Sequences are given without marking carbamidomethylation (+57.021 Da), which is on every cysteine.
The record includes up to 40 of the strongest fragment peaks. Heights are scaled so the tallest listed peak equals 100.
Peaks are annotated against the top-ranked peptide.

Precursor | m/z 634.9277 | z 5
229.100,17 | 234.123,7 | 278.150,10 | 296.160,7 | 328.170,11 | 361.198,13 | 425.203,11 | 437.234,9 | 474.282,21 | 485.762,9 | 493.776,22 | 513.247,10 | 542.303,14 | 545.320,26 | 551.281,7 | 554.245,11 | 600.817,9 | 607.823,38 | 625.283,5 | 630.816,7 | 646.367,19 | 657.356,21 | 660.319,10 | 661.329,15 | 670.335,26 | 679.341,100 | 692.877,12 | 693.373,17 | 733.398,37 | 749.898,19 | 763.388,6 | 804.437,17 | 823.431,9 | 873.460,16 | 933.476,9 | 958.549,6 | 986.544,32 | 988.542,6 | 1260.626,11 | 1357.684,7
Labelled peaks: 361.198 y_2 +WR | 474.282 y_3 +I | 545.320 y_4 +A | 646.367 y_5 +T | 733.398 y_6 +S | 804.437 y_7 +A | 933.476 y_8 +E | 1260.626 y_11 +PTE | 630.816 y_11²⁺ | 1357.684 y_12 +P | 679.341 y_12²⁺ | 763.388 y_14²⁺ +PA | 873.460 b_8 | 437.234 b_8²⁺ | 986.544 b_9 +L | 493.776 b_9²⁺ | 542.303 b_10²⁺ +P | 607.823 b_11²⁺ +M | 657.356 b_12²⁺ +V | 692.877 b_13²⁺ +A | 749.898 b_14²⁺ +N | 823.431 b_15²⁺ +F | 670.335 y_12-H2O²⁺ | 958.549 a_9 | 229.100 int(PM) | 278.150 int(PPT-H2O) | 296.160 int(PPT) | 328.170 int(PMV) | 425.203 int(PPTE) | 513.247 int(PMVAN) | 554.245 int(PPTEE) | 625.283 int(PPTEEA) | 660.319 int(PMVANF) | 693.373 b_13²⁺ M+1
Leading candidate: RKGMDTLALPMVANFPAPPTEEASTAIWR
Assignment confidence: 99%
Modifications: none; Chemical formula: C141H224N38O41S2; Calculated monoisotopic mass: 3169.6053 Da; Explained intensity: 92%; Bonds covered: 17 of 28; From protein: Soluble lytic murein transglycosylase SdpA (sdpA, A0A0H3C7P1); Species: Caulobacter vibrioides; Residues the ladder does not order: R1-A8, P16-A17, P19-E21, W28-R29

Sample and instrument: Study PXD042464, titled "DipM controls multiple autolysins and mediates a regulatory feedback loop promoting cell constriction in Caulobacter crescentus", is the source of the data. Material from Caulobacter vibrioides was analysed. Sample conditions: strain: NA1000 derivative; material: cells; extract: anti-FLAG co-immunoprecipitation after formaldehyde crosslinking. Proteolysis: trypsin. Fragmentation: HCD; instrument: Q Exactive Plus.